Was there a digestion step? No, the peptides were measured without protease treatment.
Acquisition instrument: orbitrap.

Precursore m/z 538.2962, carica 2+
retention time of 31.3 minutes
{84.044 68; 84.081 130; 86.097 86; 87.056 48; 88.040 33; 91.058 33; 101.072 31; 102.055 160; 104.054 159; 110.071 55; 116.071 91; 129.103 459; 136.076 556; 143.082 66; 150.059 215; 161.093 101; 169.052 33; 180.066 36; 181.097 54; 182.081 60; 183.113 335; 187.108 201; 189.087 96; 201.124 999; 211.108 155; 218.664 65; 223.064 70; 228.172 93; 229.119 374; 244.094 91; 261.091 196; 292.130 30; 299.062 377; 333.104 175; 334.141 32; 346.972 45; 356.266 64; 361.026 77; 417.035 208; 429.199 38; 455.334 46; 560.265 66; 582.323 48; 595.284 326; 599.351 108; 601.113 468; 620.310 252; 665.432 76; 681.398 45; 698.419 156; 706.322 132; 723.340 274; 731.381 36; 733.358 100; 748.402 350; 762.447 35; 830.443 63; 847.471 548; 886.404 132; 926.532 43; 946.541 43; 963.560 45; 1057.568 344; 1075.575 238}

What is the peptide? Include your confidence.
1) EVVKKVNEM | 99%

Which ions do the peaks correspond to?
201.12 (a2); 847.47 (y7); 229.12 (b2); 748.40 (y6); 620.31 (y5); 150.06 (y1); 261.09 (y2-H2O); 102.06 (a1); 104.05 (imm. M); 211.11 (b2-H2O); 84.08 (imm. K-NH3); 665.43 (b6-H2O); 84.04 (imm. E-H2O); 356.27 (int(VKK)); 830.44 (y7-NH3); 87.06 (imm. N); 455.33 (int(VVKK)); 926.53 (b8); 946.54 (y8); 731.38 (y6-NH3)

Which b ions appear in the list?
b2 and b8.

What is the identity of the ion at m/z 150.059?
m/z 150.059 represents y1, namely the last residue (M), charge 1+.